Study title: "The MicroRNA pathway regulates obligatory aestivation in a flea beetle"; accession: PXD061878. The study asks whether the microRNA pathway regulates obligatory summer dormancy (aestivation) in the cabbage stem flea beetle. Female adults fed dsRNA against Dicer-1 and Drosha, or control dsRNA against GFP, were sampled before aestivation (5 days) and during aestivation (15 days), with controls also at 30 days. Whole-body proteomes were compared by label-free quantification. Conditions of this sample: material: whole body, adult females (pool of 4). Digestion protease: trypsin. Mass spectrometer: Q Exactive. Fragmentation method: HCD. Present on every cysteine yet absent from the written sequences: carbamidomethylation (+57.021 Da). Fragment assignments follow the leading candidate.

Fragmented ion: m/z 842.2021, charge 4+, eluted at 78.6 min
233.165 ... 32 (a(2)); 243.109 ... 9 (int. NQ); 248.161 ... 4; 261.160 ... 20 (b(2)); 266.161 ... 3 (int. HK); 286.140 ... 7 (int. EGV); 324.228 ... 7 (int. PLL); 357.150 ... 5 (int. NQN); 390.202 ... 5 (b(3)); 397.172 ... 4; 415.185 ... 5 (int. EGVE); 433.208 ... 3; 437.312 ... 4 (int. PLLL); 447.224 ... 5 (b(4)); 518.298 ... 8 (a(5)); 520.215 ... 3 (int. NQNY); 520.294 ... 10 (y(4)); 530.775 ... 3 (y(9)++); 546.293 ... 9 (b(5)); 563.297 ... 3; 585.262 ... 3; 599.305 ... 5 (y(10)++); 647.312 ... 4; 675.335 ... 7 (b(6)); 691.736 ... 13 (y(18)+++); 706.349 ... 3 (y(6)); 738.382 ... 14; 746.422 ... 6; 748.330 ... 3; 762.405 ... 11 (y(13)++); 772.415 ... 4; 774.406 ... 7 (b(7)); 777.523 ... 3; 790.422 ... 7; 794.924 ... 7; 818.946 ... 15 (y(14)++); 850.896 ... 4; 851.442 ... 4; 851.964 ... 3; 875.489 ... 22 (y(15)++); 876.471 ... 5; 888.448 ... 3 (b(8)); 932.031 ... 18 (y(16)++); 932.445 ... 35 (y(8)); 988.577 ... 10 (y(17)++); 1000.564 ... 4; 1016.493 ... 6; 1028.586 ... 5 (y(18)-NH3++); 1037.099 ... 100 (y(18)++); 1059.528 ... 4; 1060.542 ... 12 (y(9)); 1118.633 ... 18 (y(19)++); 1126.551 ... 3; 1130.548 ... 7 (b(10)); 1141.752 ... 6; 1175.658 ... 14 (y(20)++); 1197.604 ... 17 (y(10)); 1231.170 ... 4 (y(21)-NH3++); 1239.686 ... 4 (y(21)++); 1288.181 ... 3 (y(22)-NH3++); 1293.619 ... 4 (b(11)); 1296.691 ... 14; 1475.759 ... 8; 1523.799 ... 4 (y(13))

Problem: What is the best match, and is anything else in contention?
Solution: {"FLEGVEVNQNYPLLLLNLVHKPEADMTIR": "very strong"}

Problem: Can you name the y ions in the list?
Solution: y4, y6, y8, y9, y10, y13, y14, y15, y16, y17, y18, y19, y20 and y21.

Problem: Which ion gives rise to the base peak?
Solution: For m/z 1037.099, the assignment is y(18)++: the last 18 residues (PLLLLNLVHKPEADMTIR), charge 2+.